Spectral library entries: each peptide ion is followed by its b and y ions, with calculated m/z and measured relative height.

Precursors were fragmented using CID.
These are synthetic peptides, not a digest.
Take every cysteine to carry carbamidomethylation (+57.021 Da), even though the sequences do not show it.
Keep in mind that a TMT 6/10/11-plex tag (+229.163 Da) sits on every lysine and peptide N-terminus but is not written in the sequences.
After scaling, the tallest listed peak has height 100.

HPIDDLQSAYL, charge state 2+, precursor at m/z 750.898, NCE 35
1. 1206.632:23 b9
2. 1135.594:7 b8
3. 1134.568:7 y10
4. 1048.562:27 b7
5. 920.504:20 b6
6. 807.420:10 b5
7. 694.377:53 y6
8. 692.393:10 b4
9. 685.351:100 b10(2+)
10. 603.819:63 b9(2+)
11. 581.293:7 y5
12. 577.366:10 b3
13. 568.301:47 b8(2+)
14. 524.785:73 b7(2+)
15. 460.756:10 b6(2+)
16. 453.234:3 y4
17. 404.214:10 b5(2+)
18. 367.229:10 b1
19. 295.165:10 y2

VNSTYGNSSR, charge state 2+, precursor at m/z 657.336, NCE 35
1. 1139.553:39 b9
2. 1052.521:24 b8
3. 985.433:100 y9
4. 965.489:35 b7
5. 871.390:35 y8
6. 851.446:29 b6
7. 794.425:52 b5
8. 784.358:31 y7
9. 683.311:35 y6
10. 631.361:84 b4
11. 530.314:34 b3
12. 520.247:27 y5
13. 493.220:18 y9(2+)
14. 463.226:29 y4
15. 443.282:32 b2
16. 436.199:8 y8(2+)
17. 392.683:6 y7(2+)
18. 349.183:16 y3
19. 342.159:6 y6(2+)
20. 329.239:35 b1
21. 262.151:6 y2
22. 260.627:3 y5(2+)

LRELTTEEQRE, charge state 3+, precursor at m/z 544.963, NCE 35
1. 1005.485:1 y8
2. 892.401:4 y7
3. 842.530:1 b5
4. 791.353:10 y6
5. 743.415:3 b10(2+)
6. 741.482:3 b4
7. 690.305:10 y5
8. 665.364:19 b9(2+)
9. 645.818:1 y10(2+)
10. 601.335:100 b8(2+)
11. 561.263:15 y4
12. 536.814:49 b7(2+)
13. 503.246:4 y8(2+)
14. 499.355:4 b2
15. 472.292:9 b6(2+)
16. 446.704:1 y7(2+)
17. 432.220:40 y3
18. 421.768:4 b5(2+)
19. 396.180:3 y6(2+)
20. 371.245:3 b4(2+)
21. 345.656:3 y5(2+)
22. 343.254:6 b1
23. 314.703:7 b3(2+)
24. 304.162:3 y2
25. 250.181:4 b2(2+)

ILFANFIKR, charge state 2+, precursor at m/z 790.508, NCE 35
1. 1405.897:35 b8
2. 1237.762:100 y8
3. 1124.678:90 y7
4. 1048.639:17 b7
5. 977.609:62 y6
6. 935.555:19 b6
7. 906.572:35 y5
8. 703.452:75 b8(2+)
9. 674.444:35 b4
10. 645.461:19 y3
11. 619.385:21 y8(2+)
12. 603.407:50 b3
13. 562.843:6 y7(2+)
14. 532.377:12 y2
15. 489.308:10 y6(2+)
16. 456.338:60 b2
17. 343.254:67 b1

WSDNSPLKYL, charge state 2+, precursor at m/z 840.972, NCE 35
1. 1265.694:31 y9
2. 1178.662:10 y8
3. 1063.635:88 y7
4. 1029.520:11 b7
5. 949.592:17 y6
6. 916.436:2 b6
7. 862.560:34 y5
8. 819.383:22 b5
9. 775.424:62 b9(2+)
10. 765.507:3 y4
11. 732.351:15 b4
12. 693.893:100 b8(2+)
13. 652.423:14 y3
14. 618.308:92 b3
15. 503.282:7 b2
16. 475.300:2 y6(2+)
17. 416.250:13 b1